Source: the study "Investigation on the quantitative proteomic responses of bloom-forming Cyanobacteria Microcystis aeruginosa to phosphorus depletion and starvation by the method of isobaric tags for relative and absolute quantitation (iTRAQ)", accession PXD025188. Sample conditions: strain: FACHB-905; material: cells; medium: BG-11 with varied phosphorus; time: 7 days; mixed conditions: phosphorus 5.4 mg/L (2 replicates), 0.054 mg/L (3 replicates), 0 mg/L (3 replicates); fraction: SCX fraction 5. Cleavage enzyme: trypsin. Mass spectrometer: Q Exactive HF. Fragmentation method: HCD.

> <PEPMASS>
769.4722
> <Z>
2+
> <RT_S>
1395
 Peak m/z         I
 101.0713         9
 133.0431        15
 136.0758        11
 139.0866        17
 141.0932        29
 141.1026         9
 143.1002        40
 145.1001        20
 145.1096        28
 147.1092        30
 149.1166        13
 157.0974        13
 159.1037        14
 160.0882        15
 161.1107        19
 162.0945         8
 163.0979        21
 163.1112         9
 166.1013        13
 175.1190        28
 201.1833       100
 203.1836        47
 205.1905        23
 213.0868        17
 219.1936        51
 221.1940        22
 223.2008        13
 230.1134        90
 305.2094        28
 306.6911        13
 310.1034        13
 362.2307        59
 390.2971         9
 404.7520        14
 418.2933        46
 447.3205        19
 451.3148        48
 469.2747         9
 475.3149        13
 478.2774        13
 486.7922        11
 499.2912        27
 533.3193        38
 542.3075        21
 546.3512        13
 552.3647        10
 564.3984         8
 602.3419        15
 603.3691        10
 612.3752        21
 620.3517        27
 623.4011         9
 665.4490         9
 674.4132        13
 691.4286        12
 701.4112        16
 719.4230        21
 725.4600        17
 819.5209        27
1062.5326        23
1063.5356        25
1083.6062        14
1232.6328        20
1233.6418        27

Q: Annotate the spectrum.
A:
451.3148 y1+ +K[iTRAQ8plex]
552.3647 y2+ +T
623.4011 y3+ +A
819.5209 y5+ +PV
418.2933 b1+ +[iTRAQ8plex]-L
533.3193 b2+ +D
620.3517 b3+ +S
719.4230 b4+ +V
602.3419 b3-H2O+
701.4112 b4-H2O+
390.2971 a1+
691.4286 a4+
305.2094 whole tag

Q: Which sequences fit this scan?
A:
* [iTRAQ8plex]-LDSVPVATK[iTRAQ8plex]	very strong

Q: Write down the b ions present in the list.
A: b1, b2, b3 and b4.

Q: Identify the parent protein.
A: S-methyl-5'-thioadenosine phosphorylase (mtnP, B0JTP3), residues 271 to 279.

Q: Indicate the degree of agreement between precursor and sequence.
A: Taking 769.4741 as the calculated m/z, the error equals -2.5 ppm.

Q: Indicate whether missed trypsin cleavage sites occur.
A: None were missed.